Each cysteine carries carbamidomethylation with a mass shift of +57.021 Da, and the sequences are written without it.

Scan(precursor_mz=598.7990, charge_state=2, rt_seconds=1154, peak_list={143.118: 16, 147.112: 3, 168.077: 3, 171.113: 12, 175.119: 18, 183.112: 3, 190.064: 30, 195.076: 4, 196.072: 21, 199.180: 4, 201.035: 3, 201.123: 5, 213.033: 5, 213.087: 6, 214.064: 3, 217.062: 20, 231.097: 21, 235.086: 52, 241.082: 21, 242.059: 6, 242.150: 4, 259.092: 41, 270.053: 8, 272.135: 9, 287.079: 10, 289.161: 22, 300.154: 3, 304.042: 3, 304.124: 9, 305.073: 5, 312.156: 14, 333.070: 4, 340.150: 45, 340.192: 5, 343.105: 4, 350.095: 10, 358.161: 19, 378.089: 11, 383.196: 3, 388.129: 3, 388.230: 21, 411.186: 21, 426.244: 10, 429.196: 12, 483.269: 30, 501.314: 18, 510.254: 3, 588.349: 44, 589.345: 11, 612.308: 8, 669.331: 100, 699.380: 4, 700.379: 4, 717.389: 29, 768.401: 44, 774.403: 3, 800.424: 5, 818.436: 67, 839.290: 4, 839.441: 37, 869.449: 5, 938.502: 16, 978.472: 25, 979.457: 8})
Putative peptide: EEVAVGEGPGPR, 99%
Molecular formula: C50H81N15O19 | Calculated mass: 1195.5833 Da | Matched intensity: 47% | Cleavages seen: 8 of 11 | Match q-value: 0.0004 | Neutral mass: 1195.583 Da
Fragment matches: 143.118: internal-VA-CO, 171.113: internal-VA, 175.119: y1, 231.097: a2, 241.082: b2-H2O, 259.092: b2, 300.154: internal-EVA, 340.150: b3-H2O, 358.161: b3, 411.186: b4-H2O, 426.244: y4, 429.196: b4, 483.269: y5, 510.254: b5-H2O, 612.308: y6, 669.331: y7, 768.401: y8, 839.441: y9, 938.502: y10

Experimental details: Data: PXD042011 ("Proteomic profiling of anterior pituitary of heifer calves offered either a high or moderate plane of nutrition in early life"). Organism of origin: Bos taurus. Experimental condition: material: anterior pituitary; treatment: high plane of nutrition; time: 21 weeks of age. Proteins were cut into peptides with trypsin. Data were collected with HCD fragmentation on Q Exactive HF.